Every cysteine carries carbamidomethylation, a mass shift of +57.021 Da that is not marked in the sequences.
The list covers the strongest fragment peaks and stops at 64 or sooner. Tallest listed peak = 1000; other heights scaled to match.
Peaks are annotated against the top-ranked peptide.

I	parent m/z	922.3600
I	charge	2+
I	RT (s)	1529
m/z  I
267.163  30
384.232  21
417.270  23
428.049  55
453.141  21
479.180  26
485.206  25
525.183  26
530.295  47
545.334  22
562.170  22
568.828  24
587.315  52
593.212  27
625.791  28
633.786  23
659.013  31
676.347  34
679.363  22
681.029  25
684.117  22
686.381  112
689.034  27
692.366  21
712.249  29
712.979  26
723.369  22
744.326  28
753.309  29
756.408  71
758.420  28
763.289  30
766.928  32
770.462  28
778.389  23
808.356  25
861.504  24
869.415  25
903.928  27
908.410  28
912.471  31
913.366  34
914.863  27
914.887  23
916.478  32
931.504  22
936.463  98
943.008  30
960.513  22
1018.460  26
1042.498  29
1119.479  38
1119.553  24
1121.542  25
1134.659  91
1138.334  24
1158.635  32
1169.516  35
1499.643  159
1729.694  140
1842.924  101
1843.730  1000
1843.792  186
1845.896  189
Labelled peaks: 530.30 -> y4, 587.32 -> y5, 686.38 -> y6, 1018.46 -> y9, 1119.48 -> y10, 1499.64 -> y13, 1729.69 -> y15, 562.17 -> b6, 913.37 -> prec-H2O++, 1843.73 -> prec
Interpretation: GGN(+0.98)DGCYTCGDVGHFAR
Posterior probability: 0.70
Observed mass: 1842.705 Da

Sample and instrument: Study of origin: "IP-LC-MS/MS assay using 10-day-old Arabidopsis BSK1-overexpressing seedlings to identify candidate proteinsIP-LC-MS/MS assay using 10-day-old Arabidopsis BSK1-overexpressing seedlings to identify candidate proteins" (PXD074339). The sample was sourced from Arabidopsis thaliana. Digestion: trypsin. MS/MS on timsTOF Pro, fragmentation by CID.